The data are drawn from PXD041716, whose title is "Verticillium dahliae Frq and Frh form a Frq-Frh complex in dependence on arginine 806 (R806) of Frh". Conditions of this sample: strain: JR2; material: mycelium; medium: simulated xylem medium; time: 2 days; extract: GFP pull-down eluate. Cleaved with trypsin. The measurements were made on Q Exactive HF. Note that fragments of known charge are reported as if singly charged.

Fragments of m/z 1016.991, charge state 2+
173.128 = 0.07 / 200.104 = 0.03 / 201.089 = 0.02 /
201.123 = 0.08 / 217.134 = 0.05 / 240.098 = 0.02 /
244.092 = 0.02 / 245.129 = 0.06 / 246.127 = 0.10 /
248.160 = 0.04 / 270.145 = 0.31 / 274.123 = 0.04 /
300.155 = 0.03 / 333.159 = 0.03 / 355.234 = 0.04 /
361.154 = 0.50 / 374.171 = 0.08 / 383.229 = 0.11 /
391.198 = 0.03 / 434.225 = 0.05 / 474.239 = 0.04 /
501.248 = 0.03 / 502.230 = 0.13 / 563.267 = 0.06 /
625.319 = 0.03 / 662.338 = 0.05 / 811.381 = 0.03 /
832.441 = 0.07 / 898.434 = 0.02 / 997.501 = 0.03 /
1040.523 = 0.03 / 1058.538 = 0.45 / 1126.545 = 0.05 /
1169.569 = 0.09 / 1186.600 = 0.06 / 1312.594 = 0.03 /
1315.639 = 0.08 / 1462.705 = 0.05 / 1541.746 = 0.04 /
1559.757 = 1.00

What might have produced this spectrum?
SLC(cam)IPFEQPEGLVEGETK, probability 90%

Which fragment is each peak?
y2: 248.160
y4: 434.225
y5: 563.267
y6: 662.338
y8: 832.441
y10: 1058.538
y11: 1186.600
y12: 1315.639
y13: 1462.705
y14: 1559.757
b2: 201.123
b3: 361.154
b4: 474.239
y10-H2O: 1040.523
y11-NH3: 1169.569
y14-H2O: 1541.746
a2: 173.128
a3: 333.159
int(PF-CO): 217.134
int(PF): 245.129
int(LC(cam)-CO): 246.127
int(LC(cam)): 274.123
int(EGL): 300.155
int(PFE): 374.171
int(PFEQ): 502.230
int(PEGLVE): 625.319